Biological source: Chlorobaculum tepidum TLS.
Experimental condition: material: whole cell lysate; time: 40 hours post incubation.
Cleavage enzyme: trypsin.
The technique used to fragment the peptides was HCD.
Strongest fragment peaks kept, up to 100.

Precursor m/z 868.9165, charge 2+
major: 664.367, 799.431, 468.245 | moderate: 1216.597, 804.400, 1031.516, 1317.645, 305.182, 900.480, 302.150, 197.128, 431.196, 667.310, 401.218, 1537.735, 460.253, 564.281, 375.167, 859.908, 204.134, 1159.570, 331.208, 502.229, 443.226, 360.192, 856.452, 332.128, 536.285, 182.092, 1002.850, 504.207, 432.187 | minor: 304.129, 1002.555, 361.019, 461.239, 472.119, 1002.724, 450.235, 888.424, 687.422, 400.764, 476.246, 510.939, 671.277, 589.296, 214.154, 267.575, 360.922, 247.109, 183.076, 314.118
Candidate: QAGYTGQMTPLEEGVR, 99%
Mods: none
Chemical formula: C73H117N21O26S
Calculated mass: 1735.8199 Da
Matched intensity: 37%
Protein match: ADP-L-glycero-D-manno-heptose-6-epimerase (rfaD, Q8KCZ9)
Organism: Chlorobaculum tepidum
What each peak is: 331.208 = y3, 460.253 = y4, 589.296 = y5, 799.431 = y7, 900.480 = y8, 1031.516 = y9, 1159.570 = y10, 1216.597 = y11, 1317.645 = y12, 1537.735 = y14, 443.226 = y4-NH3, 182.092 = b2-H2O, 183.076 = b2-NH3, 504.207 = b5-NH3, 859.908 = precursor-H2O²⁺